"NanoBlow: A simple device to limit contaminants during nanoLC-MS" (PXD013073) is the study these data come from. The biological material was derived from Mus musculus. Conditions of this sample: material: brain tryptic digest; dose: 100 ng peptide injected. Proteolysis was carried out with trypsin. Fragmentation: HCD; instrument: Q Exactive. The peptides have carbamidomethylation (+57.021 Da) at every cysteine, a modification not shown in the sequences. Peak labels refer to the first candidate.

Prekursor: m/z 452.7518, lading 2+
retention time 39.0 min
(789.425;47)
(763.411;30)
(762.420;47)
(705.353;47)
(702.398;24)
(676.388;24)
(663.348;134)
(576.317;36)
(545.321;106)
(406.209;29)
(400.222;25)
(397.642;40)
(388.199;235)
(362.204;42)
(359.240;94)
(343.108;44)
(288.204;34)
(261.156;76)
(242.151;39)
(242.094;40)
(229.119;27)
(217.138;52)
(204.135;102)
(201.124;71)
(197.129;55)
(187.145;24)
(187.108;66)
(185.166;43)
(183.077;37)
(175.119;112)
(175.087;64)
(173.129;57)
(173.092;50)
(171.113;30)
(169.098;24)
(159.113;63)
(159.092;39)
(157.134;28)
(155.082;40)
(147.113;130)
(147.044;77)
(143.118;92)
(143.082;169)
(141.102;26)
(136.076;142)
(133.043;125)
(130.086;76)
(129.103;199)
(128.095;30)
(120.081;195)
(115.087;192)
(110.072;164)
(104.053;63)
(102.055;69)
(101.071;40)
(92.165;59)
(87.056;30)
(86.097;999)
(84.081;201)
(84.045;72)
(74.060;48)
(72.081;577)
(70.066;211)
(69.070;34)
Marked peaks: y1+ (175.119), y5+ (576.317), y6+ (663.348), b2+ (171.113), b3+ (242.151), b5+ (400.222), a2+ (143.118), immonium L/I (86.097)
Leading candidate: LGASARSSR
How sure: 0.60
Precursor neutral mass: 903.489 Da